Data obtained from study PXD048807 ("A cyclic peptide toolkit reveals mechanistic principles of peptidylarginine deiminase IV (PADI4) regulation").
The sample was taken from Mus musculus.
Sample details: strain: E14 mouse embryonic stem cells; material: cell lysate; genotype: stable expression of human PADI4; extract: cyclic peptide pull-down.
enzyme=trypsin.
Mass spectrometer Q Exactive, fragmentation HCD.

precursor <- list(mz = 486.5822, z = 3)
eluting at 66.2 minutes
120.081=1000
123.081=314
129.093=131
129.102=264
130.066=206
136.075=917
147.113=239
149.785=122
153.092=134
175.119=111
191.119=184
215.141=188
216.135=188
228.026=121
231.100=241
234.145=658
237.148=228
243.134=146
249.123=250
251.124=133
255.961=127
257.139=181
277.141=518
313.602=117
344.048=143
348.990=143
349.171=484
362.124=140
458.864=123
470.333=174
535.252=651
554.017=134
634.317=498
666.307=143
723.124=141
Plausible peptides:
  ELAFSYLVWDSK, 99%
PTMs: none
Chemical formula: C70H100N14O20
Monoisotopic mass: 1456.7238 Da
Precursor error: +0.6 ppm
Intensity explained: 55%
Cleavages seen: 6 of 11
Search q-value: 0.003
Protein's organism: Mus musculus
Precursor neutral mass: 1456.725 Da
Fragment annotation:
120.081=1000 "imm. F"
123.081=314 "?"
129.093=131 "?"
129.102=264 "y1-H2O"
130.066=206 "?"
136.075=917 "imm. Y"
147.113=239 "y1"
149.785=122 "?"
153.092=134 "?"
175.119=111 "?"
191.119=184 "?"
215.141=188 "a2"
216.135=188 "y2-H2O"
228.026=121 "?"
231.100=241 "?"
234.145=658 "y2"
237.148=228 "?"
243.134=146 "b2"
249.123=250 "?"
251.124=133 "?"
255.961=127 "?"
257.139=181 "?"
277.141=518 "?"
313.602=117 "?"
344.048=143 "?"
348.990=143 "?"
349.171=484 "y3"
362.124=140 "?"
458.864=123 "?"
470.333=174 "?"
535.252=651 "y4"
554.017=134 "?"
634.317=498 "y5"
666.307=143 "?"
723.124=141 "?"